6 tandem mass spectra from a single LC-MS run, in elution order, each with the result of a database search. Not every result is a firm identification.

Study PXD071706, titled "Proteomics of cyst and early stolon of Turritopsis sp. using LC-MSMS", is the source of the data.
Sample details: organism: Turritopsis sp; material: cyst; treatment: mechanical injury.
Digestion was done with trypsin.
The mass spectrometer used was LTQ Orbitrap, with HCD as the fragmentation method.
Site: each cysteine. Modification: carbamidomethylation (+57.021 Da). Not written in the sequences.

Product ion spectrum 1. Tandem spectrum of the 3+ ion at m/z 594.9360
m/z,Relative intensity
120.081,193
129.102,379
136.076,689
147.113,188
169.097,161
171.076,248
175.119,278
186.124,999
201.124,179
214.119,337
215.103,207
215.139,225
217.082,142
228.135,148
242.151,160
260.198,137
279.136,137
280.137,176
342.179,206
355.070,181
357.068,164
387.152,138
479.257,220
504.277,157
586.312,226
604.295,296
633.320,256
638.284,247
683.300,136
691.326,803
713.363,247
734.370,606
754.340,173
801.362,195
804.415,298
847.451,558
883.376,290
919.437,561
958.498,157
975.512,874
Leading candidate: HE(me)AASQYVEAANCYR
Conf.: speculative, 35%
Measured neutral mass: 1781.786 Da
Labelled peaks: {"136.076": "imm. Y", "883.376": "y7", "175.119": "y1", "638.284": "b6", "801.362": "b7", "754.340": "y6", "683.300": "y5"}

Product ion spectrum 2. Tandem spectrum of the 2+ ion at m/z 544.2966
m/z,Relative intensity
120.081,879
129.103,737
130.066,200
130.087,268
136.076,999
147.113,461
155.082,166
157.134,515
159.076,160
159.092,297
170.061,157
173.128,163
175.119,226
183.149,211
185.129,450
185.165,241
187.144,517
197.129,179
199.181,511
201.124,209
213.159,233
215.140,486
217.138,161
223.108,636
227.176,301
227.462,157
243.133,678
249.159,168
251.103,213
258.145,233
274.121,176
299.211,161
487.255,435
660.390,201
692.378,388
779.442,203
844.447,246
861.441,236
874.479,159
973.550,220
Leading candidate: IEFPLPDQK picked at isotope +1
Conf.: tentative, 55%
Measured neutral mass: 1086.579 Da (M+1 peak)
Labelled peaks: {"120.081": "imm. F", "129.103": "y1-H2O", "243.133": "b2", "215.140": "a2", "147.113": "y1", "487.255": "b4", "130.087": "y1-NH3", "844.447": "y7", "258.145": "y2-NH3"}

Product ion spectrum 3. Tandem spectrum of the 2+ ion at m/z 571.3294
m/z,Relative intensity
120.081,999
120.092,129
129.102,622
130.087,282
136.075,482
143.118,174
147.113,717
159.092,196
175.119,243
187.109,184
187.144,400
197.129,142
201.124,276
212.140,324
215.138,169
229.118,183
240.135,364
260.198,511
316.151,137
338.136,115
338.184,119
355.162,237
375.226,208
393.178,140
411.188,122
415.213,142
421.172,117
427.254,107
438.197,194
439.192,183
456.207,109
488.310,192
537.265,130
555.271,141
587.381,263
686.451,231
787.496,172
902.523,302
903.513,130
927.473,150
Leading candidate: (+26)-VNDTVIVDIK
Conf.: good, 85%
Cleavages seen: 7 of 9
Measured neutral mass: 1140.644 Da
Order not shown by the fragments: V1-N2, I6-V7
Labelled peaks: {"147.113": "y1", "129.102": "y1-H2O", "260.198": "y2", "240.135": "b2", "212.140": "a2", "902.523": "y8", "130.087": "y1-NH3", "201.124": "int(TV)", "587.381": "y5", "355.162": "b3", "686.451": "y6", "375.226": "y3", "438.197": "b4-H2O", "229.118": "int(DI)", "787.496": "y7", "316.151": "int(DTV)", "537.265": "b5-H2O", "338.136": "b3-NH3", "456.207": "b4", "427.254": "int(VIVD)"}

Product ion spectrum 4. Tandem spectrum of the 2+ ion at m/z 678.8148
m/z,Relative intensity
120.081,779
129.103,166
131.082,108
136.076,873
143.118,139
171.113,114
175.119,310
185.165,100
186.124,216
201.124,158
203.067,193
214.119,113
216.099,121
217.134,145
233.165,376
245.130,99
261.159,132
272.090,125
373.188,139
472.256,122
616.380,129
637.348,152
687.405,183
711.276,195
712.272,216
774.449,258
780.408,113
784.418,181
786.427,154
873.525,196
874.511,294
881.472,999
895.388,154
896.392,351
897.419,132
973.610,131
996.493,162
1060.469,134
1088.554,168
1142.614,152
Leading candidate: SDSADPFYWLR
Conf.: firm, 99%
Formula: C63H85N15O19
Cleavages seen: 6 of 10
Measured neutral mass: 1355.615 Da
Order not shown by the fragments: S1-D2, S3-A4, Y8-L10
Labelled peaks: {"881.472": "y6", "136.076": "imm. Y", "120.081": "imm. F", "175.119": "y1", "203.067": "b2", "784.418": "y5", "996.493": "y7", "637.348": "y4", "217.134": "int(PF-CO)", "272.090": "b3-H2O", "245.130": "int(PF)"}

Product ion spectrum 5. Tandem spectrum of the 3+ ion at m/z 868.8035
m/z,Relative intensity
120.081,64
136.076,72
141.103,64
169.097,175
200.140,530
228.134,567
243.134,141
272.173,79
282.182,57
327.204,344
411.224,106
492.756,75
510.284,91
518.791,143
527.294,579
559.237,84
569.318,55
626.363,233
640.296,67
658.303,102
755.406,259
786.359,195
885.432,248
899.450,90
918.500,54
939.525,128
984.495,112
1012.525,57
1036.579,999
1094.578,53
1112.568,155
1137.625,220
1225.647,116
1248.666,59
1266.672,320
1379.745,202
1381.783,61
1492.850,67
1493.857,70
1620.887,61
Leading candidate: no confident match
Measured neutral mass: 2603.389 Da

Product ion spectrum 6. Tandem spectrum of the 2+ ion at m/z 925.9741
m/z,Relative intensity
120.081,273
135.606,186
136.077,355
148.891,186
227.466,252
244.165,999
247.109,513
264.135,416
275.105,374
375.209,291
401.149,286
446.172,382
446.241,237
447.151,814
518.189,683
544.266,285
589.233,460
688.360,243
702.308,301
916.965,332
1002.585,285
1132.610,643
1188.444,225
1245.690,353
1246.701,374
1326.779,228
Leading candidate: QYGN(deam)AALMSLILEAMPK
Conf.: good, 85%
Formula: C82H135N19O25S2
Cleavages seen: 6 of 16
Measured neutral mass: 1849.934 Da
Order not shown by the fragments: Q1-A6, M8-I11, L12-E13, P16-K17
Labelled peaks: {"244.165": "y2", "447.151": "b4-NH3", "518.189": "b5-NH3", "1132.610": "y10", "264.135": "a2", "446.172": "b4-H2O", "1246.701": "y11 13C", "275.105": "b2-NH3", "136.077": "imm. Y", "1245.690": "y11", "916.965": "p-H2O++", "702.308": "b7-NH3", "375.209": "y3", "688.360": "y6", "446.241": "y4"}